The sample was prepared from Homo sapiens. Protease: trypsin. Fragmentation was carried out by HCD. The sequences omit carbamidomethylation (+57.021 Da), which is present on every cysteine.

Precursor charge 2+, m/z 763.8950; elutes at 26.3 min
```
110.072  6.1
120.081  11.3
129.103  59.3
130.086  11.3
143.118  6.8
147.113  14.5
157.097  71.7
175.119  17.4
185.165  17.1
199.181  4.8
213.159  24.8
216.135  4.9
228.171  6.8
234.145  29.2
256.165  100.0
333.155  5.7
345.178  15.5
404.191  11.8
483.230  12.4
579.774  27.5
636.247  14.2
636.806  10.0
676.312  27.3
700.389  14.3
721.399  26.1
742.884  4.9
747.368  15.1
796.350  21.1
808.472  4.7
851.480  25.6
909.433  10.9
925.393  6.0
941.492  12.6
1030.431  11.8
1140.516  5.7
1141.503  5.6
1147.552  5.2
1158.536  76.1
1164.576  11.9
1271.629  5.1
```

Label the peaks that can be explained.
129.103  a1
130.086  y1-NH3
147.113  y1
157.097  b1
185.165  VI-CO internal
213.159  VI internal
216.135  y2-H2O
228.171  a2
234.145  y2
256.165  b2
345.178  y3-H2O
483.230  PNRD internal
579.774  y10++
676.312  y6
851.480  b7
1140.516  y10-H2O
1141.503  y10-NH3
1158.536  y10
1271.629  y11

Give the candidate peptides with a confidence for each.
(+43.01)-LVIPNRDPTDESK
Estimated confidence: confident, 99%

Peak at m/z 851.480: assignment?
That's b7 at m/z 851.480, in other words the first 7 residues (LVIPNRD), charge 1+.

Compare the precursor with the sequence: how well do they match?
Taking 763.8941 as the calculated m/z, the error equals +1.2 ppm.

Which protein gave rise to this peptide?
Tensin-1 (TNS1, Q9HBL0), residues 1672 to 1684.